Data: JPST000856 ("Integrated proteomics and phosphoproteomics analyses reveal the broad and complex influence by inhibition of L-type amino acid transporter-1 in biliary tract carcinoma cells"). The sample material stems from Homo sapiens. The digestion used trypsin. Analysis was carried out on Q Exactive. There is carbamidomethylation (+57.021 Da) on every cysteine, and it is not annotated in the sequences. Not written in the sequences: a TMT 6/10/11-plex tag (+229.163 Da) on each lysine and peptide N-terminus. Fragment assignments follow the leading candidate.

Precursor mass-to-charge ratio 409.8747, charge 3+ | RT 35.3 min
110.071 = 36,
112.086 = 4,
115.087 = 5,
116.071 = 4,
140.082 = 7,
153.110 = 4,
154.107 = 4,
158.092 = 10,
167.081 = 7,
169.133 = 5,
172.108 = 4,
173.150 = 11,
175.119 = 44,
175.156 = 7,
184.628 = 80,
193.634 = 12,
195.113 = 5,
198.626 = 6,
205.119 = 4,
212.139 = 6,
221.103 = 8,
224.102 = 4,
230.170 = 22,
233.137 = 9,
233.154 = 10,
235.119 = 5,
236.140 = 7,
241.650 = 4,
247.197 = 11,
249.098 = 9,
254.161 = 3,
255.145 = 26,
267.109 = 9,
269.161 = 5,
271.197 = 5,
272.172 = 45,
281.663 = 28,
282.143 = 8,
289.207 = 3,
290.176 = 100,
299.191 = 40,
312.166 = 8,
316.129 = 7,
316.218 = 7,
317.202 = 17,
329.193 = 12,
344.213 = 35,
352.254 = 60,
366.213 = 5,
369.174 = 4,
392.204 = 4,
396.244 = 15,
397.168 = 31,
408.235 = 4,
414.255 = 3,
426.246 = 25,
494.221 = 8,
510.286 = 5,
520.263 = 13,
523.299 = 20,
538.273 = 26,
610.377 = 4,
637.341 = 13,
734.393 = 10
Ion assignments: 175.119 [y1]; 272.172 [y2]; 205.119 [y3²⁺]; 538.273 [y4]; 637.341 [y5]; 734.393 [y6]; 397.168 [b1]; 494.221 [b2]; 158.092 [y1-NH3]; 254.161 [y2-H2O]; 255.145 [y2-NH3]; 392.204 [y3-NH3]; 520.263 [y4-H2O]; 396.244 [b2-H3PO4]; 369.174 [a1]; 110.071 [immonium H]; 112.086 [immonium R-NH3]; 230.170 [intact tag]
Suggested sequence: S(+79.97)PPVEHPR - secure, 99%
Monoisotopic mass: 1226.6012 Da
Intensity explained: 33%
Backbone bonds with an ion: 7 of 7
Measured neutral mass: 1226.602 Da
Termini: one end was not made by the enzyme